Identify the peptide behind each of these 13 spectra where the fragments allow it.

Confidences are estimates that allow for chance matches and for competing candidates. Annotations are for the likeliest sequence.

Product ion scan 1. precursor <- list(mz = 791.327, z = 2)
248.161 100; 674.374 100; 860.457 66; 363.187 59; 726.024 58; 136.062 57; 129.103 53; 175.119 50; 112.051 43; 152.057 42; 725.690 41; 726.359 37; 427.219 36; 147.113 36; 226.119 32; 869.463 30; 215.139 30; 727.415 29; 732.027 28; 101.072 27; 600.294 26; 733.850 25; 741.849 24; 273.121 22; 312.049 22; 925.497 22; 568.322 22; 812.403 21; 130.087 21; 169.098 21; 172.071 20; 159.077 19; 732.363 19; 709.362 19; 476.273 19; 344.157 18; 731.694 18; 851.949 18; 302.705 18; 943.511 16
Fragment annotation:
248.161: y2
674.374: y6
363.187: y3
129.103: y1-H2O
427.219: int(PTID)
147.113: y1
273.121: b3
130.087: y1-NH3
172.071: b2
476.273: y4
943.511: y9-H3PO4
Top hit: NGTS[Phospho]TS[Phospho]SLPTIDTK [low] or NGTS[Phospho]TSS[Phospho]LPTIDTK [very low] or NGTST[Phospho]S[Phospho]SLPTIDTK [very low] or NGTST[Phospho]SS[Phospho]LPTIDTK [very low]
Too few site-determining ions to place the modification firmly.

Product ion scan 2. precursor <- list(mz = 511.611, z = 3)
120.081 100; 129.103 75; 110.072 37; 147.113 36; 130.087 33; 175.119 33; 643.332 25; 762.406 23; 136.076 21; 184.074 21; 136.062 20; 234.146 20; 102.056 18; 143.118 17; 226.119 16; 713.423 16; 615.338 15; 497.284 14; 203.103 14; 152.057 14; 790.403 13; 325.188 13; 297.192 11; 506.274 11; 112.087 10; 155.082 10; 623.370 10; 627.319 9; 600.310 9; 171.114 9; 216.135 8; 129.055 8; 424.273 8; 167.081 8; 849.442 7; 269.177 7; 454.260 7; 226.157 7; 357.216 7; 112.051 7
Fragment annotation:
129.103: y1-H2O
147.113: y1
130.087: y1-NH3
102.056: imm E
143.118: a2
713.423: y7
497.284: b5-H3PO4
112.087: imm R-NH3
171.114: b2
357.216: y7++
Top hit: VATRS[Phospho]PKPGAVLEK [moderate] or VAT[Phospho]RSPKPGAVLEK [very low]
Too few site-determining ions to place the modification firmly.

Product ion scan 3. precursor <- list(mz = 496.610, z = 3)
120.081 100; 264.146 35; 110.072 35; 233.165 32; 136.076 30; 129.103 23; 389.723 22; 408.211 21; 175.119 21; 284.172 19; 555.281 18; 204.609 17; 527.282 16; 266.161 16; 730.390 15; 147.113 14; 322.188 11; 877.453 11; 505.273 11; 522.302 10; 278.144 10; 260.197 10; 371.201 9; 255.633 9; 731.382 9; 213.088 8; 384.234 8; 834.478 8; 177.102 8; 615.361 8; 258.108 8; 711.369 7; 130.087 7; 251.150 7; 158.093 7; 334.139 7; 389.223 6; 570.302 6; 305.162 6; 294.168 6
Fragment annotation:
120.081: imm F
110.072: imm H
129.103: y1-H2O
408.211: b3
555.281: b4
204.609: b3++
527.282: a4
147.113: y1
278.144: b4++
260.197: y2
834.478: y8
258.108: int(AGE)
711.369: b6
130.087: y1-NH3
294.168: b2
Top hit: RHNFVGFAGEILK [very high]

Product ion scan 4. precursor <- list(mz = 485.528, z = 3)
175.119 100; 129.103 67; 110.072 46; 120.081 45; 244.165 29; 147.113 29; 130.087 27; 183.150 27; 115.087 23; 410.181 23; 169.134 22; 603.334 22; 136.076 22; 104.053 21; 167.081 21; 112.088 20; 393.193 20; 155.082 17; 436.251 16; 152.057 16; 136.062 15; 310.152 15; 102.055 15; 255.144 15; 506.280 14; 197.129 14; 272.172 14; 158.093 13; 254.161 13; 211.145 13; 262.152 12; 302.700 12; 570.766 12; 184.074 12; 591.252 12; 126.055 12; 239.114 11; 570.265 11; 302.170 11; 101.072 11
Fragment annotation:
175.119: y1
603.334: y5
136.076: imm Y
104.053: imm M
112.088: imm R-NH3
393.193: y3
102.055: imm E
506.280: y4
158.093: y1-NH3
262.152: y2
302.170: y5++
Top hit: SSYSEMS[Phospho]PLMSR [low] or SSYS[Phospho]EMSPLMSR [very low] or SS[Phospho]YSEMSPLMSR [very low] or S[Phospho]SYSEMSPLMSR [very low]
Too few site-determining ions to place the modification firmly.

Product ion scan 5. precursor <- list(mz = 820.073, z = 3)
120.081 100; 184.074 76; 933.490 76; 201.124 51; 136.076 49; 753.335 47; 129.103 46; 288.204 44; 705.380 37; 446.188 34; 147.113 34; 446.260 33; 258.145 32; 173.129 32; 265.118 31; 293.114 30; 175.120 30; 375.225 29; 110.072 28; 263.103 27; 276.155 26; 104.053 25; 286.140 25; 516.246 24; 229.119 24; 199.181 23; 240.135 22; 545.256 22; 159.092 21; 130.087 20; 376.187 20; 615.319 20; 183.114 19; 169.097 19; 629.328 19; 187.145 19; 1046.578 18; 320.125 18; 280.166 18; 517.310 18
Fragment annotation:
120.081: imm F
933.490: y9
201.124: b2
129.103: y1-H2O
705.380: y7
147.113: y1
446.260: y4
258.145: y2-H2O
173.129: a2
375.225: y3
263.103: int(FD)
276.155: y2
104.053: imm M
286.140: int(DGL)
229.119: int(ID)
130.087: y1-NH3
376.187: int(LFD)
615.319: b6-H2O
183.114: b2-H2O
1046.578: y10
320.125: int(FDG)
Top hit: VTFDGLLFDMDGTIIDSTAAVEK [high]

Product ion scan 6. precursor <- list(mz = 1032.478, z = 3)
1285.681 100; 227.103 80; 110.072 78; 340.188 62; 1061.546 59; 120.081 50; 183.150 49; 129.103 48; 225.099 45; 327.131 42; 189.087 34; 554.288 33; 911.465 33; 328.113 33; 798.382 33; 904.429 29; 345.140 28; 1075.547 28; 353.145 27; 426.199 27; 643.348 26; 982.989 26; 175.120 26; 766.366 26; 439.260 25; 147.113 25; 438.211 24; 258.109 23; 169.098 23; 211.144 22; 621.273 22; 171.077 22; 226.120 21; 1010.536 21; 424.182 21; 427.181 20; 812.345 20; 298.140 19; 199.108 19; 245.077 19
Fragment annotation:
1285.681: y11
110.072: imm H
340.188: int(PEI)
120.081: imm F
129.103: y1-H2O
189.087: b2
345.140: b4-H2O
1075.547: y9
643.348: y11++
147.113: y1
258.109: b3-H2O
171.077: b2-H2O
427.181: int(EAPE)
298.140: int(EAP)
Top hit: STSSVDAEAPEIVDET[Phospho]VPLSESFHIVEK [very low] or STS[Phospho]SVDAEAPEIVDETVPLSESFHIVEK [very low] or STSS[Phospho]VDAEAPEIVDETVPLSESFHIVEK [very low] or S[Phospho]TSSVDAEAPEIVDETVPLSESFHIVEK [very low]
Too few site-determining ions to place the modification firmly.

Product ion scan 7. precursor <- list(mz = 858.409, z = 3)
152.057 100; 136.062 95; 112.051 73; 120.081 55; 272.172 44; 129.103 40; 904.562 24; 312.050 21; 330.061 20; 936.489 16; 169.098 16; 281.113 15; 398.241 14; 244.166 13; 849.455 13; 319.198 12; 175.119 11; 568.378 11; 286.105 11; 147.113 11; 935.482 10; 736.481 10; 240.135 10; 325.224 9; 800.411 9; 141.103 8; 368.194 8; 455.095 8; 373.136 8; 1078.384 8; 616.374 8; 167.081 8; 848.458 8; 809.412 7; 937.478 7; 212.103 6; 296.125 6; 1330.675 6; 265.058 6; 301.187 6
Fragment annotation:
129.103: y1-H2O
904.562: y9
244.166: y2
568.378: y5
286.105: b3-H2O
147.113: y1
373.136: b4-H2O
Top hit: DSTSSTPESSAPAAQT[Phospho]APAPAPVKPK [very low] or DSTSST[Phospho]PESSAPAAQTAPAPAPVKPK [very low] or DSTSSTPESS[Phospho]APAAQTAPAPAPVKPK [very low]
Too few site-determining ions to place the modification firmly.

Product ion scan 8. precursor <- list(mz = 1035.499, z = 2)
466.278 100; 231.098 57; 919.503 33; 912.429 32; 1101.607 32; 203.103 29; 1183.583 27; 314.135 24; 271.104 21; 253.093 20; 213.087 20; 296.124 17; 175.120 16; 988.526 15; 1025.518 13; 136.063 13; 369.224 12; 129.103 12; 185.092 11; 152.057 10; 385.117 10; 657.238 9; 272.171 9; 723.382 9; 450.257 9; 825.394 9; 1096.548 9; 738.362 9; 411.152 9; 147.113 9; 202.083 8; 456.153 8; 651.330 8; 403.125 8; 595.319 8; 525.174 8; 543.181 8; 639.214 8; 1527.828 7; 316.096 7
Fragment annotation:
466.278: y4
231.098: b2
919.503: y8
1101.607: y10-H3PO4
203.103: a2
314.135: int(PDT)
213.087: b2-H2O
296.124: int(PDT-H2O)
175.120: y1
988.526: y9-H3PO4
369.224: y3
272.171: y2
723.382: y6
595.319: y5
1527.828: y14-H3PO4
Top hit: TEVDPDTIIS[Phospho]PVQEPPPR [high]

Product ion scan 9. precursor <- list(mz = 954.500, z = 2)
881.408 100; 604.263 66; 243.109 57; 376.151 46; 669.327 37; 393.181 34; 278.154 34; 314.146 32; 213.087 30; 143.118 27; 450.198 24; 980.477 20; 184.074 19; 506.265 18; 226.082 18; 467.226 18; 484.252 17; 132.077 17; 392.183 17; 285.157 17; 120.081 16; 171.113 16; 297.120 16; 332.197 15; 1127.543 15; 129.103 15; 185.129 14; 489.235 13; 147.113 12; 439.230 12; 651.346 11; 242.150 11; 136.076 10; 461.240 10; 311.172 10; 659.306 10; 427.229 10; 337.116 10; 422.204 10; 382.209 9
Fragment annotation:
881.408: y7
604.263: int(PDYLD)
243.109: int(NQ)
376.151: y3-NH3
669.327: y5
393.181: y3
278.154: y2
314.146: int(NQA)
213.087: int(PD)
143.118: a2
980.477: y8
506.265: y4
467.226: b5-NH3
484.252: b5
392.183: int(DYL)
285.157: b3
120.081: imm F
171.113: b2
332.197: int(ALF)
1127.543: y9
129.103: y1-H2O
185.129: int(AL)
489.235: y4-NH3
147.113: y1
651.346: b7-NH3
136.076: imm Y
427.229: int(INQA)
Top hit: GINQALALFVPDYLDMK [very high]

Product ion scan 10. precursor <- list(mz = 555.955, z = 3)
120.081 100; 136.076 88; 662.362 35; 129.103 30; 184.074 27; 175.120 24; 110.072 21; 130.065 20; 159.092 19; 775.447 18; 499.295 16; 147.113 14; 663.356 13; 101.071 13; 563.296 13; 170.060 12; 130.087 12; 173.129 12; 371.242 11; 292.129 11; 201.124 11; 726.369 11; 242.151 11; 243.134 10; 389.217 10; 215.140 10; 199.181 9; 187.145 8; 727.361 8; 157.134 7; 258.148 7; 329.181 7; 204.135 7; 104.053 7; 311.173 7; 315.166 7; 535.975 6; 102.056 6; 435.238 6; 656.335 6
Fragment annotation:
120.081: imm F
136.076: imm Y
662.362: y5-CH4SO
175.120: y1
775.447: y6-CH4SO
499.295: y4-CH4SO
101.071: a1
563.296: y4
371.242: y3-CH4SO
292.129: int(QY)
726.369: y5
242.151: int(IQ)
389.217: b3
104.053: imm M
435.238: y3
Top hit: QFIQYFLYQIM[Oxidation]R [high]

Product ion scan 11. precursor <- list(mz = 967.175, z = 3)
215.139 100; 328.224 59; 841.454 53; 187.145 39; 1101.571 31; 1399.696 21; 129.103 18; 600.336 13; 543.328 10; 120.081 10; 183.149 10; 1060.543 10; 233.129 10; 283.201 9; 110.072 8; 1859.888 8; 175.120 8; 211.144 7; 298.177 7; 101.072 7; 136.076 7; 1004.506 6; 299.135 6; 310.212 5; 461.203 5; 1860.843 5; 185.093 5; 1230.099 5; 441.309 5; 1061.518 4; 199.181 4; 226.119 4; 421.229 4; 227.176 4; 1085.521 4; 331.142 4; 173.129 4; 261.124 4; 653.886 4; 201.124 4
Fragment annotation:
215.139: b2
328.224: b3
841.454: y8
187.145: a2
1101.571: y10
1399.696: y13
600.336: int(PLSSSK)
543.328: y5
120.081: imm F
183.149: int(LP-CO)
233.129: int(PY-CO)
1859.888: y17
175.120: y1
211.144: int(LP)
298.177: int(PLS)
136.076: imm Y
1004.506: y9
299.135: int(PSN)
310.212: b3-H2O
461.203: int(PFTD)
185.093: int(PS)
1230.099: y23++
441.309: b4
199.181: int(LL-CO)
421.229: y8++
227.176: int(LL)
173.129: int(LS-CO)
261.124: int(PY)
201.124: int(LS)
Top hit: TLLLPLSSSKPFTDPSNPYPSNPSLAR [high]

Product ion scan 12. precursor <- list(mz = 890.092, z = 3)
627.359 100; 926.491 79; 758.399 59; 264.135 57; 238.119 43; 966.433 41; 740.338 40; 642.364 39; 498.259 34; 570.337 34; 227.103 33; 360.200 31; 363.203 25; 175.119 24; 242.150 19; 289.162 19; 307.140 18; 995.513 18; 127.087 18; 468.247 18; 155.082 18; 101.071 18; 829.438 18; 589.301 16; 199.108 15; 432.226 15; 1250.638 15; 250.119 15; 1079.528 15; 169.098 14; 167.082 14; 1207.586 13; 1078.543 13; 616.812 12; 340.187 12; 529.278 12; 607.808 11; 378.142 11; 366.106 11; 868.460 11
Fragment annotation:
627.359: y6
926.491: y9
758.399: y7
966.433: b9
740.338: b7
642.364: b7-H3PO4
498.259: y10-H3PO4++
570.337: y5
227.103: int(PE)
360.200: y3
363.203: int(PPPA)
175.119: y1
242.150: int(IQ)
289.162: y2
995.513: y10-H3PO4
127.087: int(GP-CO)
468.247: int(PEIQ)
155.082: int(GP)
101.071: imm Q
829.438: y8
589.301: int(PPPAPE)
199.108: int(PT)
1250.638: y13-H3PO4
1079.528: b10
169.098: int(PA)
1207.586: b11
340.187: int(PEI)
378.142: b3
366.106: int(PTS[Phospho])
868.460: b9-H3PO4
Top hit: LPS[Phospho]PPPAPEIQIGPTS[Phospho]PAMGPIANR [very high]

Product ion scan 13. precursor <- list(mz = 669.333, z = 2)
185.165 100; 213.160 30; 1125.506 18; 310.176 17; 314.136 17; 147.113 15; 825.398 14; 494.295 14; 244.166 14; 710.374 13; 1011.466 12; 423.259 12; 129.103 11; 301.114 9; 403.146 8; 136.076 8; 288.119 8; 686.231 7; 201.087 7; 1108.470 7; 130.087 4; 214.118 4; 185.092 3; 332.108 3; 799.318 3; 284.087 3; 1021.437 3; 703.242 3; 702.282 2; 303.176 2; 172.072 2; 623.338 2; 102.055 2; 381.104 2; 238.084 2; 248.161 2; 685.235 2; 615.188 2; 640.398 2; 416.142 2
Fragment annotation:
185.165: a2
213.160: b2
1125.506: y10
310.176: y2
147.113: y1
825.398: y7
494.295: y4
710.374: y6
1011.466: y9
423.259: y3
129.103: y1-H2O
301.114: int(NGE)
403.146: int(DSEA)
136.076: imm Y
288.119: int(SEA)
201.087: int(EA)
1108.470: y10-NH3
130.087: y1-NH3
214.118: int(VN)
332.108: int(EDS)
172.072: int(NG)
623.338: y5
102.055: imm E
416.142: int(NGED)
Top hit: IVNGEDSEALYK [very high]

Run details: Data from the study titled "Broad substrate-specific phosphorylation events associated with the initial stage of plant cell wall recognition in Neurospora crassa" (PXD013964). Organism(s): Neurospora crassa. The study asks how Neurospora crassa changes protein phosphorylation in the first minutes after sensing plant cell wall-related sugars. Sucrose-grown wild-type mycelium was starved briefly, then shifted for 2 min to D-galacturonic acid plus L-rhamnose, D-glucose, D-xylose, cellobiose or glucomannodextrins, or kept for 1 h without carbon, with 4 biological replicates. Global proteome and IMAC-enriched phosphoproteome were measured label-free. The peptides result from digestion with trypsin. The instrument in this experiment was Q Exactive.